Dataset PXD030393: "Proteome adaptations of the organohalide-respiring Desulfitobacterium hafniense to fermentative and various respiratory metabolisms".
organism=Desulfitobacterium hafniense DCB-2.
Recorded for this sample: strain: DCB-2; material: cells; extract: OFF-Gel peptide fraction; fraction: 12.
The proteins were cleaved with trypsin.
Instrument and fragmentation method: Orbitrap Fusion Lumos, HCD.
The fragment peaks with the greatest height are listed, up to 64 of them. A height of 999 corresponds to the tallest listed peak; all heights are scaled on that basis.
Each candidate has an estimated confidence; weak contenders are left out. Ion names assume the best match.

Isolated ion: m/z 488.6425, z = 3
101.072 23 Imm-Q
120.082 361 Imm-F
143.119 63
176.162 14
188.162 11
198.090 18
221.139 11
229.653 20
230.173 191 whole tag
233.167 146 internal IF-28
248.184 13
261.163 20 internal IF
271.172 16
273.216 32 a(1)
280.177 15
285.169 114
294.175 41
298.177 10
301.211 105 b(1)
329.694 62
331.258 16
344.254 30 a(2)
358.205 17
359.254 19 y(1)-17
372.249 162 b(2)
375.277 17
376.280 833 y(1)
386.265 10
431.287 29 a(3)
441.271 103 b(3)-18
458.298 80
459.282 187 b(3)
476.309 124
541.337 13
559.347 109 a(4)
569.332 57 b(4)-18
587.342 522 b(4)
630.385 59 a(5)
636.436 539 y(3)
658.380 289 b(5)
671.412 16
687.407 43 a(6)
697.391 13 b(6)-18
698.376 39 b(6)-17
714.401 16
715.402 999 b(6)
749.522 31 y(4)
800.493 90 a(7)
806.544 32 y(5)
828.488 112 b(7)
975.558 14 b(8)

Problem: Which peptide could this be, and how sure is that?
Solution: [TMT6plex]-AASQAGIFIK[TMT6plex] (secure)

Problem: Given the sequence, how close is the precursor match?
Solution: The expected m/z is 488.6377, making the error +9.8 ppm.